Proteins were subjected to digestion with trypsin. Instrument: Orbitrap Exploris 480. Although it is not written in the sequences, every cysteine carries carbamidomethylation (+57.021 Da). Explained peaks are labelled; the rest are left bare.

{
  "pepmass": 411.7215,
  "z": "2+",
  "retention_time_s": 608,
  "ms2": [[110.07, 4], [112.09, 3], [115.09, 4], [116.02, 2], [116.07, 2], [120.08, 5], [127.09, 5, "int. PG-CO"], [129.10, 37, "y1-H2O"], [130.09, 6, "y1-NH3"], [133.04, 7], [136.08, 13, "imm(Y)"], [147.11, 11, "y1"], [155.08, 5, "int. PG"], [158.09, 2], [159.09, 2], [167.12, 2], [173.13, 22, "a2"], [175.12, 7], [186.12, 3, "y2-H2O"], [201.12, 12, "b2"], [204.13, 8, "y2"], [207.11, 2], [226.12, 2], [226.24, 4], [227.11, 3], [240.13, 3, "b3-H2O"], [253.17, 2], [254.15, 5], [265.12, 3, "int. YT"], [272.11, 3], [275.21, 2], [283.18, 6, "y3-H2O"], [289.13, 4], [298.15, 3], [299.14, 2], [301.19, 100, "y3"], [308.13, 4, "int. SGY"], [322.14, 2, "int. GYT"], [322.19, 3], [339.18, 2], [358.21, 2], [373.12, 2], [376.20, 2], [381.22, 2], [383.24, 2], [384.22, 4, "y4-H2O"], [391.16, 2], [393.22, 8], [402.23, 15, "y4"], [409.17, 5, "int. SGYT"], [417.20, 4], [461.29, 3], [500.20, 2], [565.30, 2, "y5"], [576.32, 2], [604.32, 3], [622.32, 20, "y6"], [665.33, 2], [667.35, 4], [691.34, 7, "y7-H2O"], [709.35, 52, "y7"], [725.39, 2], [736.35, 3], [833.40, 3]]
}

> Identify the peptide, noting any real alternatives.
ISGYTPGK - secure, 99%

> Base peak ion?
At m/z 301.19: y3, corresponding to the last 3 residues (PGK), charge 1+.